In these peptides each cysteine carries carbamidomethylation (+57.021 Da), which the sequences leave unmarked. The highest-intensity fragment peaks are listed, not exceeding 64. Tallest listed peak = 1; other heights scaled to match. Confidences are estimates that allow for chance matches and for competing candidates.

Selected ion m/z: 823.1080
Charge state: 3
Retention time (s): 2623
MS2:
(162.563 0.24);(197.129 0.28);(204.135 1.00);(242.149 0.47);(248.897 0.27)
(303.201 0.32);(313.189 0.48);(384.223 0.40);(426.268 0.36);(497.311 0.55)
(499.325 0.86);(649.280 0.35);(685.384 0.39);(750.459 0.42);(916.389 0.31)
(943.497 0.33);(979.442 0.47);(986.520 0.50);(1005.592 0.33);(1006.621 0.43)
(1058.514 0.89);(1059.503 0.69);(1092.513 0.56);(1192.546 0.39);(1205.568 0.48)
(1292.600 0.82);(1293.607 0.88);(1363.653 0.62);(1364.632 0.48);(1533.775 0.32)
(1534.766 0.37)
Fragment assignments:
y2	204.135
y3	303.201
y5	499.325
y7	685.384
y10	1058.514
y11	1205.568
y12	1292.600
y13	1363.653
b3	242.149
b5	426.268
b6	497.311
b12	1005.592
internal-PV	197.129
y12 isotope	1293.607
Matches: {"AGLIAAPALGVAVASFDEQ[Deamidated]GEPVVGK": "85%", "something unlisted": "15%"}
Modifications: deamidation on Q19; Calculated mass: 2466.3006 Da; Precursor mass error: +0.6 ppm; Explained intensity: 54%; Bonds covered: 12 of 25; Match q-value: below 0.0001; Order not shown by the fragments: A1-L3, I4-A5, P7-A12, D17-Q19, G20-E21, P22-V23, G25-K26

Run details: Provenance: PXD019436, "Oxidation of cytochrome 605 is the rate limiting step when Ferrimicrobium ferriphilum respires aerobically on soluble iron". Taxon: Ferrimicrobium acidiphilum DSM 19497. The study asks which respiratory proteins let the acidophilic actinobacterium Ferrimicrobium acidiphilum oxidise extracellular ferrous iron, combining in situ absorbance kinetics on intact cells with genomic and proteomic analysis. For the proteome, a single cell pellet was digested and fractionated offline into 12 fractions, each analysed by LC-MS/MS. Experimental condition: strain: DSM 19497; material: cells. The proteins underwent trypsin digestion. Data were collected with HCD fragmentation on Orbitrap Fusion.